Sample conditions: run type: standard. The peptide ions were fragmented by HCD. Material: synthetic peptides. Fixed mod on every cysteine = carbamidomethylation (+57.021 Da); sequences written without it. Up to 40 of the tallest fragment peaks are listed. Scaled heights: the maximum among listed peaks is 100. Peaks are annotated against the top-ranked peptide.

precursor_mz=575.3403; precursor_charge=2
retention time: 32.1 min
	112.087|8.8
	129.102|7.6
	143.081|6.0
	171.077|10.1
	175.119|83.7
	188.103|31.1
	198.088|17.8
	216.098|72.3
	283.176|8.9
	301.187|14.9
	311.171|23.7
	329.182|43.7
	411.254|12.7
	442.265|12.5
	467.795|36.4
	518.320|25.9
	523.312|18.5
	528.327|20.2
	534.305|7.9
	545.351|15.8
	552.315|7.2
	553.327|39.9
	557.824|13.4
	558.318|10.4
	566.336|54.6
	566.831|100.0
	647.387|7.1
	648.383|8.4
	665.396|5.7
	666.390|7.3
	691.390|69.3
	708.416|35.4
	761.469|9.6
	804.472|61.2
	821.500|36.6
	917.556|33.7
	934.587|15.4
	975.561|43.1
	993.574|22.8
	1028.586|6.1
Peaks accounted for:
imm. R-17: 112.087
y1: 175.119
a2: 188.103
b2-18: 198.088
b2: 216.098
a3: 301.187
b3-18: 311.171
b3: 329.182
y6^2: 411.254
b4: 442.265
y7^2: 467.795
y8^2: 518.320
y4-17: 528.327
int. YTLR: 534.305
y4: 545.351
precursor-18^2: 566.336
precursor-17^2: 566.831
y5-17: 691.390
y5: 708.416
y6-17: 804.472
y6: 821.500
y7-17: 917.556
y7: 934.587
b8: 975.561
Top candidate: NTLLYTLRR
Certainty: 99%
Modifications: none | Precursor mass error: -0.5 ppm | Backbone bonds with an ion: 6 of 8 | Neutral mass: 1148.666 Da | Stretches of unproven order: T6-R8